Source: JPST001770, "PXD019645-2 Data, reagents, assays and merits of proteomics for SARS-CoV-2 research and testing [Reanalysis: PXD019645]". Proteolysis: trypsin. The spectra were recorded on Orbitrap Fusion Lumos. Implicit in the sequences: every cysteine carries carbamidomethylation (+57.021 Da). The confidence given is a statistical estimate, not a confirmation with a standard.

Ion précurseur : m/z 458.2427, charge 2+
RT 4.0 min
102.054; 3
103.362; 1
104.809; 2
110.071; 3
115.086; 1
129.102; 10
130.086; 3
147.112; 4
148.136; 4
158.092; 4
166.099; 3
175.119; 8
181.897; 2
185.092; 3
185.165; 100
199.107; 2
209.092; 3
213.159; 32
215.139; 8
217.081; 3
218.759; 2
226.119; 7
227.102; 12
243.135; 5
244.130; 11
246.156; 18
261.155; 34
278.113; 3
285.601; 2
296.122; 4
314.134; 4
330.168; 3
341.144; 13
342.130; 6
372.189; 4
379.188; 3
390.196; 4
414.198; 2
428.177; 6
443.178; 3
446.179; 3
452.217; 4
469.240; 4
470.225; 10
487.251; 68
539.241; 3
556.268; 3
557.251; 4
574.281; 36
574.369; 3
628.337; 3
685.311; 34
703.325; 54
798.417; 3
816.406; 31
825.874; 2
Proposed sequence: VLESPENK [99%]
Chemical formula: C39H66N10O15; Monoisotopic mass: 914.4709 Da; Share of listed intensity explained: 85%; Backbone bonds with an ion: 7 of 7; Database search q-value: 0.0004; Neutral mass: 914.471 Da; Order taken from the database: none
Fragment annotation: 147.11 (y1+ +K), 261.16 (y2+ +N), 390.20 (y3+ +E), 487.25 (y4+ +P), 244.13 (y4++), 574.28 (y5+ +S), 703.33 (y6+ +E), 816.41 (y7+ +L), 213.16 (b2+ +VL), 129.10 (y1-H2O+), 130.09 (y1-NH3+), 372.19 (y3-H2O+), 469.24 (y4-H2O+), 470.23 (y4-NH3+), 556.27 (y5-H2O+), 557.25 (y5-NH3+), 685.31 (y6-H2O+), 185.17 (a2+), 185.09 (SP internal), 199.11 (PE-CO internal), 209.09 (PE-H2O internal), 215.14 (LE-CO internal), 217.08 (ES internal), 227.10 (PE internal), 243.14 (LE internal), 296.12 (ESP-H2O internal), 314.13 (ESP internal), 330.17 (LES internal), 341.14 (PEN internal), 428.18 (SPEN internal), 443.18 (ESPE internal), 102.05 (immonium E)